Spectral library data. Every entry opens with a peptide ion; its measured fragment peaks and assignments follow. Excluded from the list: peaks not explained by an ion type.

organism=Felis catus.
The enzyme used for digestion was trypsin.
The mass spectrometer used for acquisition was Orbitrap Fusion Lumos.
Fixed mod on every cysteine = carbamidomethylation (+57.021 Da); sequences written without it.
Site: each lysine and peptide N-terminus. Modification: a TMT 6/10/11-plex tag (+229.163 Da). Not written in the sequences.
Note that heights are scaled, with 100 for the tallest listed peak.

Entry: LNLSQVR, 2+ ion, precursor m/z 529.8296
101.071 10 Q immonium
158.092 19 y1-NH3
175.119 95 y1
230.170 77 intact tag
257.160 22 y2-NH3
274.186 8 y2
315.259 19 a1
343.254 27 b1
402.245 11 y3
457.296 52 b2
489.277 16 y4
520.824 48 prec-H2O^2
521.316 29 prec-NH3^2
542.385 17 a3
570.379 53 b3
602.362 18 y5
639.401 25 b4-H2O
657.412 64 b4
699.377 8 y6-NH3
716.403 77 y6
757.475 24 a5
767.459 17 b5-H2O
785.471 100 b5
856.540 8 a6
884.531 30 b6
Confidence: 99%

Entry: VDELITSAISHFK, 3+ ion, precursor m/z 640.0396
110.071 42 H immonium
225.098 12 int. SH
230.170 26 intact tag
328.220 7 int. LIT
329.238 6 b1
330.704 29 y3^2
374.220 27 y4^2
376.275 79 y1
444.265 12 b2
523.343 100 y2
573.307 38 b3
660.402 42 y3
686.391 100 b4
729.422 6 y4-H2O
747.433 68 y4
799.474 48 b5
860.516 15 y5
882.506 14 b6-H2O
900.522 12 b6
969.542 23 b7-H2O
987.552 15 b7
1000.566 10 y7-H2O
1018.585 10 y7
1040.579 28 b8-H2O
1058.589 31 b8
1119.633 10 y8
1171.673 11 b9
1240.697 9 b10-H2O
1258.706 9 b10
Confidence: 99%